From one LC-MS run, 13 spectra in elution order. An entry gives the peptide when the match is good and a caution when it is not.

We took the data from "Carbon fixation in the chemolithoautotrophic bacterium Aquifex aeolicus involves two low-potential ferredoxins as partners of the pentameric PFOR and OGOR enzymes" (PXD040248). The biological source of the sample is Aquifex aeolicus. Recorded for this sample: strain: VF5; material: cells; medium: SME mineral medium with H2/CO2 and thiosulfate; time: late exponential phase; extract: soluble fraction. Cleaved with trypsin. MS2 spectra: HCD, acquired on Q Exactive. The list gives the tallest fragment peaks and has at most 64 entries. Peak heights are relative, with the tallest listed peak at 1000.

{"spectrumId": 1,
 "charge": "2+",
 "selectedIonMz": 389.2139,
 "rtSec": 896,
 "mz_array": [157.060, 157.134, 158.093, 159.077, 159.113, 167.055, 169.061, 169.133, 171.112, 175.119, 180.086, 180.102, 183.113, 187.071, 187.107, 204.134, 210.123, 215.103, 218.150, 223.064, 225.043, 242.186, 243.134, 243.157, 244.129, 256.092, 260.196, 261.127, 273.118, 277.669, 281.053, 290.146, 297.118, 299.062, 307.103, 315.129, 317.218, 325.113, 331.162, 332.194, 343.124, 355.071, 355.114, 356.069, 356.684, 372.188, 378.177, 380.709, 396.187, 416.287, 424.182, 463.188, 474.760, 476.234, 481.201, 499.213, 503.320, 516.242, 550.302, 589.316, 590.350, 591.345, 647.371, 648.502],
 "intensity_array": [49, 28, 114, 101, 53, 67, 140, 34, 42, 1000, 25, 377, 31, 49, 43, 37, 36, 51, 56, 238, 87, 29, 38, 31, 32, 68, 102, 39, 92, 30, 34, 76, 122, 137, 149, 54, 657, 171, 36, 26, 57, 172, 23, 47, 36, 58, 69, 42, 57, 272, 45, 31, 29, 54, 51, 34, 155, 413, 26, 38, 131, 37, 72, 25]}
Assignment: EGSSVGLK at M+1
Assignment confidence: 99%
Other candidates: none in contention
Peak labels:
159.077 → a2
169.061 → b2-H2O
187.071 → b2
242.186 → y2-H2O
243.157 → y5-H2O^2
244.129 → int(SVG)
256.092 → b3-H2O
260.196 → y2
317.218 → y3
331.162 → int(GSSV)
343.124 → b4-H2O
416.287 → y4
499.213 → b6-H2O
503.320 → y5
590.350 → y6
647.371 → y7

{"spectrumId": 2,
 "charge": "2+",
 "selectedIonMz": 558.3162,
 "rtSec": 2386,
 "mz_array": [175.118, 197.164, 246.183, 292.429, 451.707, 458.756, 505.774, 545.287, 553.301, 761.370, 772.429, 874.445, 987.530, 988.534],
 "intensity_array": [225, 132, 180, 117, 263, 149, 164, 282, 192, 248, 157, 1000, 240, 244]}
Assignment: KIITDC[Propionamide]PVR
Assignment confidence: 70%
Other candidates: none in contention
Peak labels:
175.118 → y1
545.287 → y4
874.445 → y7
987.530 → y8
988.534 → y8+i

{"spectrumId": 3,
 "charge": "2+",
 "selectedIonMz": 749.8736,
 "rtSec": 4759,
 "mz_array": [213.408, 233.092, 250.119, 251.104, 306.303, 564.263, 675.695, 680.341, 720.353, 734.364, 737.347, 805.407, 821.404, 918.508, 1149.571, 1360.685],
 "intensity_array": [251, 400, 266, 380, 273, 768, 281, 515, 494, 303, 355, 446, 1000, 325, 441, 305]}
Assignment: YSVTNITGVSD[Carbamidomethyl]TGK
Assignment confidence: 35%
Other candidates: none in contention
Peak labels:
233.092 → b2-H2O
251.104 → b2
564.263 → y5
720.353 → y7
821.404 → y8
1149.571 → y11

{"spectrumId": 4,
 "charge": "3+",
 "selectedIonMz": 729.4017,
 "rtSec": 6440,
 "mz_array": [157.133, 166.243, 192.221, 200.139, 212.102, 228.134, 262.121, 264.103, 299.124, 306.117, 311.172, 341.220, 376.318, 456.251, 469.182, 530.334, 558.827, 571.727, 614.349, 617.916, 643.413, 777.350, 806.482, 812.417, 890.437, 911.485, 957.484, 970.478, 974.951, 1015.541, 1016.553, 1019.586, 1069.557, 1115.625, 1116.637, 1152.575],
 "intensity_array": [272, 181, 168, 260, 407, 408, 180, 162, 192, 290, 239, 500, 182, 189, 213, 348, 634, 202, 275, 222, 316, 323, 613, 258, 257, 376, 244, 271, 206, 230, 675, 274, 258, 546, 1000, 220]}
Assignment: GTPAETKDVAVPNVYIVVGQK at M+1
Assignment confidence: 90%
Other candidates: none in contention
Peak labels:
228.134 → a3
311.172 → int(VPN)
530.334 → y5
558.827 → y10^2
643.413 → y6
806.482 → y7
970.478 → b10
1019.586 → y9
1069.557 → b11
1116.637 → y10

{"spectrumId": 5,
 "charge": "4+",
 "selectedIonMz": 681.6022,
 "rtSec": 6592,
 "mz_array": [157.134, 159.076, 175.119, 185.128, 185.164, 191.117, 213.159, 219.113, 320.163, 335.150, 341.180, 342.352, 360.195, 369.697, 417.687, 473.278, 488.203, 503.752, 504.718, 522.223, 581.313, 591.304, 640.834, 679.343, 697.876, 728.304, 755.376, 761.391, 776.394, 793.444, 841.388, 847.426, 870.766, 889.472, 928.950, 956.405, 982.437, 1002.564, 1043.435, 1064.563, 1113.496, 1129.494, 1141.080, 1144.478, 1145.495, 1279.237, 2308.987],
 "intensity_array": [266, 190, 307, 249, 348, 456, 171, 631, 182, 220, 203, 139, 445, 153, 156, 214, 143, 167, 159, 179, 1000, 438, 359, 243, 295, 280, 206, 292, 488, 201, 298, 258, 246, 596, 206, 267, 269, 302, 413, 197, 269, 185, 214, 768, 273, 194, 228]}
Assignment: IAAGEPLTIKQEDVKFNGYAIEC[Carbamidomethyl]R at M+1
Assignment confidence: 90%
Other candidates: none in contention
Peak labels:
157.134 → a2
175.119 → y1
185.128 → b2
335.150 → y2
928.950 → y15^2
982.437 → y8
1064.563 → b20-H2O^2
1129.494 → y9
1141.080 → y19^2

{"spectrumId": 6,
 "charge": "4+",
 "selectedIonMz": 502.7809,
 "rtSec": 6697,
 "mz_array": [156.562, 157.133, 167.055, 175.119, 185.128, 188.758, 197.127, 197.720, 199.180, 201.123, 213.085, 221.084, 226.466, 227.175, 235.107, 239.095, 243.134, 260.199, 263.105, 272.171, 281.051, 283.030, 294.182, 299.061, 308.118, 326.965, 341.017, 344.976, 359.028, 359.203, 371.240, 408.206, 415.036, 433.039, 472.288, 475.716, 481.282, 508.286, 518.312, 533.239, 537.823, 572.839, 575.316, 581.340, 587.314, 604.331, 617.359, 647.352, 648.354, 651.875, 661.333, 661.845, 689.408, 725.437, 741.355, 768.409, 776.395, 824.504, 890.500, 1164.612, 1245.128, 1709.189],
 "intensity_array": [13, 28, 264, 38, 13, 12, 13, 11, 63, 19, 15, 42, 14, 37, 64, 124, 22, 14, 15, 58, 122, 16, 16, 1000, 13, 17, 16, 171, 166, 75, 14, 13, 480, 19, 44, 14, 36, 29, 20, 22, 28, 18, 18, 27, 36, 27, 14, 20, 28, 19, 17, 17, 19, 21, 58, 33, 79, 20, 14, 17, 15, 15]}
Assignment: GRDIGLIVHLSASTDLSPR at M+1
Assignment confidence: 90%
Other candidates: none in contention
Peak labels:
175.119 → y1
272.171 → y2
359.203 → y3
472.288 → y4
481.282 → b9^2
537.823 → b10^2
581.340 → b11^2
587.314 → y5
768.409 → b15^2
824.504 → b8

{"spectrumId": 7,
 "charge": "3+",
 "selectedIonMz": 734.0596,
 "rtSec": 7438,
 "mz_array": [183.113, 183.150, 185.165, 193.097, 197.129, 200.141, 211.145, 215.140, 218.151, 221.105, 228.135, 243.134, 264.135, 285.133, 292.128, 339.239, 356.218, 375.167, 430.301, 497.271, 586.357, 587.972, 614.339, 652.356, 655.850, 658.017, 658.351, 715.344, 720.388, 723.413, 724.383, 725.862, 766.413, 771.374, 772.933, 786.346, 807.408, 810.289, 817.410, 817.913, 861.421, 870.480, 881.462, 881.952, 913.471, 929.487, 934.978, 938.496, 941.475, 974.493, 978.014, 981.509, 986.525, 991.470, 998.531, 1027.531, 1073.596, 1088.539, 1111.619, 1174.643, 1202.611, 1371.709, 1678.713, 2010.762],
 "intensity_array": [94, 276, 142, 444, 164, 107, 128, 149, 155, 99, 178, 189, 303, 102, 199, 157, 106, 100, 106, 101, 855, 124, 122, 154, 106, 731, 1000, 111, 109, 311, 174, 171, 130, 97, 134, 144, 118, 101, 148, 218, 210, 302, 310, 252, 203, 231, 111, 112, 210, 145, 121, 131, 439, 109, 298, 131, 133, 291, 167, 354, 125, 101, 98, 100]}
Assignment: AGVPLKDMEFIQFHPTGLAK at M+1
Assignment confidence: 99%
Other candidates: none in contention
Peak labels:
200.141 → a3
218.151 → y2
228.135 → b3
339.239 → int(PLK)
375.167 → int(KDM)
586.357 → y6
658.017 → y17^3
658.351 → y17^3+i
723.413 → y7
807.408 → b14^2
817.410 → y14^2
817.913 → y14^2+i
870.480 → y8
881.462 → y15^2
929.487 → y16-NH3^2
934.978 → b17^2
941.475 → b9
978.014 → y17-NH3^2
981.509 → y9-NH3
986.525 → y17^2
998.531 → y9
1027.531 → y18-NH3^2
1088.539 → b10
1111.619 → y10

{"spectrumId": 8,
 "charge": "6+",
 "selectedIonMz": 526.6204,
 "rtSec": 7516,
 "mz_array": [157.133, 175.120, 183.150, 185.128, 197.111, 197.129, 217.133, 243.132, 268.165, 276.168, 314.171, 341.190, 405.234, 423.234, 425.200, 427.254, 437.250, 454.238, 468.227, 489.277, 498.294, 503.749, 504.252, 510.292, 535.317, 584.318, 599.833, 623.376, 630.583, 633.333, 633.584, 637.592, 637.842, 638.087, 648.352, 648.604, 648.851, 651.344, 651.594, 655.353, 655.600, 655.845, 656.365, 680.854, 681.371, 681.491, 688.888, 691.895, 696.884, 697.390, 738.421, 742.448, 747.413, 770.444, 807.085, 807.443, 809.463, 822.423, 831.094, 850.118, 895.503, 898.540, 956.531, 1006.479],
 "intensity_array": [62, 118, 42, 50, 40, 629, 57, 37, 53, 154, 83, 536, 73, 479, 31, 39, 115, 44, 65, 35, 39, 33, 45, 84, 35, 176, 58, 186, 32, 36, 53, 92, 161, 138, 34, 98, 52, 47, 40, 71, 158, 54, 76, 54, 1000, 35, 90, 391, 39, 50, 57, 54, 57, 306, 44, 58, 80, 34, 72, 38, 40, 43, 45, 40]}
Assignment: KPNEIRPIWIEVHPFERPHGNAIFTR at M+1
Assignment confidence: 45%
Other candidates: none in contention
Peak labels:
175.120 → y1
276.168 → y2
423.234 → y3
688.888 → b11^2
738.421 → b6

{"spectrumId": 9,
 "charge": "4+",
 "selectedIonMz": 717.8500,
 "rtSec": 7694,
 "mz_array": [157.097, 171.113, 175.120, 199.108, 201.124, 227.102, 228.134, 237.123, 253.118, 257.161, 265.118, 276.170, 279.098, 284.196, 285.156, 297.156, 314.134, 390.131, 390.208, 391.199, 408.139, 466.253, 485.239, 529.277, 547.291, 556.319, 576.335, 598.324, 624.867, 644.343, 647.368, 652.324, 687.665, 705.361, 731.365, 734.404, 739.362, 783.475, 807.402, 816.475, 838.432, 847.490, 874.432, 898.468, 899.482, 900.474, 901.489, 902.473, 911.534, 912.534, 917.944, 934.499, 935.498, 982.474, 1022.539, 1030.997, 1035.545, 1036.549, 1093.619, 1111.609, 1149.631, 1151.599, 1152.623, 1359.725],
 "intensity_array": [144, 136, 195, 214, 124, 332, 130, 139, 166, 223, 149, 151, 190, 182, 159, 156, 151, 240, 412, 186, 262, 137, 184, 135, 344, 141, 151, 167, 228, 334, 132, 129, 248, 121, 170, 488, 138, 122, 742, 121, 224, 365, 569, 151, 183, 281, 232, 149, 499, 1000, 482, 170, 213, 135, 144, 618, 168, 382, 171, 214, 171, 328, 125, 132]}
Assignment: GVFKDPYPESPC[Carbamidomethyl]MHEFVLSATNLTK at M+1
Assignment confidence: 99%
Other candidates: none in contention
Peak labels:
157.097 → b2
276.170 → a3
314.134 → int(PES)
391.199 → int(FKD)
529.277 → b5-H2O
547.291 → b5
576.335 → y5
644.343 → b6
647.368 → y6
687.665 → y18^3
734.404 → y7
807.402 → b7
847.490 → y8
874.432 → y15^2
917.944 → y16^2
982.474 → y17^2
1030.997 → y18^2
1093.619 → y10
1359.725 → y12

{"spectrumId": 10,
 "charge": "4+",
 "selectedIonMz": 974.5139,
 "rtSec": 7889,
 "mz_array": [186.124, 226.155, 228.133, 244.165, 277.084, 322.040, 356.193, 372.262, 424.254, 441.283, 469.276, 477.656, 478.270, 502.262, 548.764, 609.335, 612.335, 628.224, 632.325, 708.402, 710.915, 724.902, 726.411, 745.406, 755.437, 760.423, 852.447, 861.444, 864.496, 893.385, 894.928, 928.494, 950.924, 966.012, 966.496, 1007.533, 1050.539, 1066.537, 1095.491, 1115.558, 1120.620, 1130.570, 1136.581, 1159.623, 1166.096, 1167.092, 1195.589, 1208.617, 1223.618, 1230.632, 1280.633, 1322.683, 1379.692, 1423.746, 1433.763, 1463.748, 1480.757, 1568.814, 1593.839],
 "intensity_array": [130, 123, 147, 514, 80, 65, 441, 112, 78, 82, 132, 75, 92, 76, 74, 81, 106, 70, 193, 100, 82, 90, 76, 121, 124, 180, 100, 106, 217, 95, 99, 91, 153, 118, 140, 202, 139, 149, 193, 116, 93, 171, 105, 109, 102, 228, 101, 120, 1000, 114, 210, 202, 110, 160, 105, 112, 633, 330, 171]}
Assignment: KVTGFFAIKDDLINAGANYTGKPVEVDGNLITATDPK at M+2
Assignment confidence: 80%
Other candidates: KVTGFFAIKDDLIN[Deamidated]AGANYTGKPVEVDGNLITATDPK at M+1, 10%
Deamidation and a 13C precursor both add about 1 Da.
Peak labels under the best match:
226.155 → y2-H2O
244.165 → y2
356.193 → int(INAG)
632.325 → y6
724.902 → b13^2
745.406 → y7
864.496 → b8
1066.537 → y20^2
1130.570 → y22^2
1166.096 → y23^2
1423.746 → b27-H2O^2
1568.814 → y15

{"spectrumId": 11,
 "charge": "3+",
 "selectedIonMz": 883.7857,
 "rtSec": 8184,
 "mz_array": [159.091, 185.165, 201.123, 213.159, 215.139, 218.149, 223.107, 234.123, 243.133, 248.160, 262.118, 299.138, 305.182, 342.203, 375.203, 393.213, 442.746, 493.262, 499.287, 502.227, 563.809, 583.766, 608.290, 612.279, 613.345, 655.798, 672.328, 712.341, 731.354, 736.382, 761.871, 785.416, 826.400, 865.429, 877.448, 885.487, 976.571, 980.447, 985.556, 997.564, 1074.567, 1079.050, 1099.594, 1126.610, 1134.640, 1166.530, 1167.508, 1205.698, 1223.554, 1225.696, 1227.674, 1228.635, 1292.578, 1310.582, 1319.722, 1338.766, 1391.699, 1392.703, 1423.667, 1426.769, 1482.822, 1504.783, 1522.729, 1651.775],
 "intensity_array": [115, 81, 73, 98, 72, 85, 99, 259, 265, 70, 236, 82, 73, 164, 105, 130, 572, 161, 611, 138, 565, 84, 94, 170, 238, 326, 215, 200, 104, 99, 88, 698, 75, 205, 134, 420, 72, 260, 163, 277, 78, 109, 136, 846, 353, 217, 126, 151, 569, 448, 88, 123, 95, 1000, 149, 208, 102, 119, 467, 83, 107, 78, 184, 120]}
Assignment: RTEDVALVLEVISGWDEKDSTSAK at M+1
Assignment confidence: 99%
Other candidates: none in contention
Peak labels:
159.091 → imm(W)
185.165 → int(LV-CO)
201.123 → y2-NH3
213.159 → int(LV)
215.139 → int(LE-CO)
218.149 → y2
243.133 → int(LE)
305.182 → y3
342.203 → int(VLE)
393.213 → b7^2
442.746 → b8^2
493.262 → y5
499.287 → b9^2
502.227 → b4
563.809 → b10^2
583.766 → y10^2
608.290 → y6
612.279 → y11^2
613.345 → b11^2
655.798 → y12^2
672.328 → b6
712.341 → y13^2
736.382 → y7
761.871 → y14^2
785.416 → b7
826.400 → y15^2
865.429 → y8
877.448 → parent-H2O^3
980.447 → y9
997.564 → b9
1126.610 → b10
1166.530 → y10
1223.554 → y11
1225.696 → b11
1292.578 → y12-H2O
1310.582 → y12
1338.766 → b12
1423.667 → y13
1482.822 → b14
1522.729 → y14
1651.775 → y15

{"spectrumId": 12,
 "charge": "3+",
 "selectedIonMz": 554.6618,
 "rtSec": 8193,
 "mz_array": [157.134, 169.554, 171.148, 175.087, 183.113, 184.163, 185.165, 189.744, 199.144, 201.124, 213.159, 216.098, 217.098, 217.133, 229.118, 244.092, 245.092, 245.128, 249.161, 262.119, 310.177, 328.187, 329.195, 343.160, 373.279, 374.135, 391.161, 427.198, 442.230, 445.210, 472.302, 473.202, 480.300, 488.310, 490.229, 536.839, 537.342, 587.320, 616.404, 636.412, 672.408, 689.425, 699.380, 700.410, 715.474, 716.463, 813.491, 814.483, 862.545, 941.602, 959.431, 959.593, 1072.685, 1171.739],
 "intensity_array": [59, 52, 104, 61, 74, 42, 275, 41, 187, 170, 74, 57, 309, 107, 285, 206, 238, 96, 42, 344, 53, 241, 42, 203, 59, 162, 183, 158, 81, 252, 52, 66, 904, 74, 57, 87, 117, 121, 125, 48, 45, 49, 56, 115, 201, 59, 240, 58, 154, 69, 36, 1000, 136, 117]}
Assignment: FNEVVIPFVKDLLK at M+1
Assignment confidence: 99%
Other candidates: none in contention
Peak labels:
171.148 → int(VV-CO)
185.165 → int(VI-CO)
199.144 → int(VV)
201.124 → int(EV-CO)
213.159 → int(VI)
216.098 → int(NE-CO)
217.133 → int(PF-CO)
229.118 → int(EV)
244.092 → int(NE)
245.092 → b2-NH3
245.128 → int(PF)
262.119 → b2
310.177 → int(EVV-H2O)
328.187 → int(EVV)
343.160 → int(NEV)
373.279 → y3
374.135 → b3-NH3
391.161 → b3
442.230 → int(NEVV)
473.202 → b4-NH3
480.300 → y8^2
488.310 → y4
490.229 → b4
536.839 → y9^2
537.342 → y9^2+i
587.320 → int(PFVKD)
616.404 → y5
715.474 → y6
862.545 → y7
959.593 → y8
1072.685 → y9
1171.739 → y10

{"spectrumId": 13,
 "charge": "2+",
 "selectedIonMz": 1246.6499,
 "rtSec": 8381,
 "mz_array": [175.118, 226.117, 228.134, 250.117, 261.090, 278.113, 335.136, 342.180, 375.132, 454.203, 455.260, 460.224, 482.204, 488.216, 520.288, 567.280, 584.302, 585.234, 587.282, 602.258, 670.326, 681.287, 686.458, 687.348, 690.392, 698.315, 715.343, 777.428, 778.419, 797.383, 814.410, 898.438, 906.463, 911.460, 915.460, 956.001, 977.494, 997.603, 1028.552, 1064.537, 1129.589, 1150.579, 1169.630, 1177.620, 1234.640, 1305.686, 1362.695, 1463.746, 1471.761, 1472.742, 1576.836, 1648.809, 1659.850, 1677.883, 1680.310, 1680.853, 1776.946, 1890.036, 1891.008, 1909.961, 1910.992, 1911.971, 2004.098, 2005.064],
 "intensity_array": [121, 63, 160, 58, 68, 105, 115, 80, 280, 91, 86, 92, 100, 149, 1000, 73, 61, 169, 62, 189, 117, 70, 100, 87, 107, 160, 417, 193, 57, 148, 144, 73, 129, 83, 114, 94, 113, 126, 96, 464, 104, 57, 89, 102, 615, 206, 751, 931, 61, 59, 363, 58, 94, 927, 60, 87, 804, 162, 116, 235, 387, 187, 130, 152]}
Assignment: MENLNIVTLTGAGISAESGIPTFR at M+1
Assignment confidence: 99%
Other candidates: none in contention
Peak labels:
175.118 → y1
228.134 → int(NL)
261.090 → b2
375.132 → b3
455.260 → int(NLNI)
460.224 → a4
488.216 → b4
520.288 → y4
585.234 → b5-NH3
602.258 → b5
687.348 → a6
690.392 → y6
698.315 → b6-NH3
715.343 → b6
777.428 → y7
797.383 → b7-NH3
814.410 → b7
898.438 → b8-NH3
906.463 → y8
915.460 → b8
977.494 → y9
1028.552 → b9
1064.537 → y10
1129.589 → b10
1177.620 → y11
1234.640 → y12
1305.686 → y13
1362.695 → y14
1463.746 → y15
1576.836 → y16
1659.850 → y17-H2O
1677.883 → y17
1776.946 → y18
1890.036 → y19